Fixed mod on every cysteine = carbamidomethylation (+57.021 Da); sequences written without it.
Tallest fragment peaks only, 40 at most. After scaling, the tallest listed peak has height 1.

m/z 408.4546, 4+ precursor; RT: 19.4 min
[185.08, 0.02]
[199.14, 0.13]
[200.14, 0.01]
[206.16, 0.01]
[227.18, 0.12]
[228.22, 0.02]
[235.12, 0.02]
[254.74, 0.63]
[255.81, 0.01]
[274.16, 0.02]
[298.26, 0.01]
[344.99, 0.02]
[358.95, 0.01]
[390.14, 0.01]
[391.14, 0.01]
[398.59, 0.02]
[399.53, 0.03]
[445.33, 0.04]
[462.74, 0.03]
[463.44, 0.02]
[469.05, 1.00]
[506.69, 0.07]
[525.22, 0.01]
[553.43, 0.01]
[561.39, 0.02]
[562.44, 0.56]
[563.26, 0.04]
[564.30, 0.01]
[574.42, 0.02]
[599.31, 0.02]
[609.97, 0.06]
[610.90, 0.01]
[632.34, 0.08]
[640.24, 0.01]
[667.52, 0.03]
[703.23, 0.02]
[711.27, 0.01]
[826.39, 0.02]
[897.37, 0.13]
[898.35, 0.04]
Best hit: IIADADTGHGGDPHVR
Certainty: secure, 99%
Molecular formula: C68H107N23O24 | Calculated mass: 1629.7859 Da | Intensity explained: 79% | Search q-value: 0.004 | Protein match: Isocitrate lyase 2 (icl2, Q8VJU4) | Stretches of unproven order: A5-D6, T7-D12, P13-R16
Fragment ions:
254.74 → y4^2
344.99 → y10^3
609.97 → y12^2 +AD
667.52 → y13^2 +D
445.33 → y13^3
469.05 → y14^3 +A
506.69 → y15^3 +I
227.18 → b2 +II
562.44 → b12^2
199.14 → a2

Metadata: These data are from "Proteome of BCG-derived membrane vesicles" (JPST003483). Biological source: Mycobacterium tuberculosis variant bovis BCG. Sample details: strain: BCG; material: membrane vesicles; extract: SDS-PAGE in-gel tryptic digest. Protease: trypsin. MS used: LTQ Orbitrap Velos Pro. Fragment m/z values are accurate only to about 0.5.